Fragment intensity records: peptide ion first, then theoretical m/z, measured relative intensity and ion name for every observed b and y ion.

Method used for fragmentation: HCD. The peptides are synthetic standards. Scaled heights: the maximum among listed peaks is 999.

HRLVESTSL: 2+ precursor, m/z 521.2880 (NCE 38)
110.071; 290 = imm(H)
132.102; 759 = y(1)+
219.134; 999 = y(2)+
253.664; 260 = b(4)++
294.167; 420 = b(2)+
318.185; 819 = b(5)++
320.182; 30 = y(3)+
361.701; 500 = b(6)++
407.251; 190 = b(3)+
412.225; 80 = b(7)++
455.741; 20 = b(8)++
506.320; 420 = b(4)+
635.362; 919 = b(5)+
722.394; 370 = b(6)+
823.442; 190 = b(7)+
904.510; 50 = y(8)+
910.474; 90 = b(8)+

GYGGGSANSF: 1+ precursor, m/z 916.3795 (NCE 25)
221.092; 26 = b(2)+
253.118; 130 = y(2)+
278.114; 39 = b(3)+
335.135; 117 = b(4)+
367.161; 311 = y(3)+
392.156; 169 = b(5)+
438.198; 169 = y(4)+
479.188; 363 = b(6)+
525.230; 208 = y(5)+
550.226; 714 = b(7)+
582.252; 208 = y(6)+
639.273; 272 = y(7)+
664.269; 636 = b(8)+
696.295; 999 = y(8)+
751.301; 675 = b(9)+
859.358; 65 = y(9)+

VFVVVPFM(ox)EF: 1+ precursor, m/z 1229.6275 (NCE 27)
247.144; 110 = b(2)+
346.213; 370 = b(3)+
442.164; 190 = y(3)+
445.281; 350 = b(4)+
544.349; 40 = b(5)+
589.233; 60 = y(4)+
686.285; 999 = y(5)+
785.354; 150 = y(6)+
1064.548; 20 = b(9)+